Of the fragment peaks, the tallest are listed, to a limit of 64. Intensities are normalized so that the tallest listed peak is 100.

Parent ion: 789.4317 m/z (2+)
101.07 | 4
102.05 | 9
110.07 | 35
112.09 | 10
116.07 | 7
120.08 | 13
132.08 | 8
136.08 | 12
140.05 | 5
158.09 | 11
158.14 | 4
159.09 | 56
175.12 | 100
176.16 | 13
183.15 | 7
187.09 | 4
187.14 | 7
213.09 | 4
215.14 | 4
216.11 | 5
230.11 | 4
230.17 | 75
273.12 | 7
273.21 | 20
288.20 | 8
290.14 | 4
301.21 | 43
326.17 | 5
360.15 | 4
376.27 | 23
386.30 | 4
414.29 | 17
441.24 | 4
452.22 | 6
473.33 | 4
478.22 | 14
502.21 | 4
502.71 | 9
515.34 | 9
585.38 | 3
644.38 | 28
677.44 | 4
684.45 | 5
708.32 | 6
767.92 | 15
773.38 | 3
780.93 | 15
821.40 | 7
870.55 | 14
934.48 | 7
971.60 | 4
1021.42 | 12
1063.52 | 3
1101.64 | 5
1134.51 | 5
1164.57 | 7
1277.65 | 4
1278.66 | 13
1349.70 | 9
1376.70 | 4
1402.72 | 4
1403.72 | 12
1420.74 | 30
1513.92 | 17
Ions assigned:
- 175.12: y1 +R
- 290.14: y2 +D
- 478.22: y4 +TS
- 708.32: y6 +TE
- 821.40: y7 +L
- 934.48: y8 +L
- 1063.52: y9 +E
- 1164.57: y10 +T
- 1277.65: y11 +L
- 301.21: b1 +(tmt)-A
- 414.29: b2 +L
- 515.34: b3 +T
- 644.38: b4 +E
- 870.55: b6 +LL
- 971.60: b7 +T
- 158.09: y1-NH3
- 273.12: y2-NH3
- 360.15: y3-NH3
- 273.21: a1
- 386.30: a2
- 187.14: int. LT-CO
- 215.14: int. LT
- 102.05: immonium E
- 112.09: immonium R-NH3
- 230.17: intact tag
Suggested sequence: (tmt)-ALTELLTETSDR
Probability correct: 99%
Modifications: a TMT 6/10/11-plex tag on the N-terminus
Chemical formula: C64[13C]4H117N16[15N]O25
Calculated mass: 1576.8511 Da
Share of listed intensity explained: 51%
Bonds covered: 10 of 11
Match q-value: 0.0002
Source protein: HECT-type E3 ubiquitin transferase (NEMVEDRAFT_v1g170394, A7SGI6)
Taxon: Nematostella vectensis
Neutral mass: 1576.849 Da

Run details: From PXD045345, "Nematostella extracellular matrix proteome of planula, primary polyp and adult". The sample comes from Nematostella vectensis. Sample details: material: decellularized mesoglea (extracellular matrix). Protease used: trypsin. For these measurements the instrument was Q Exactive.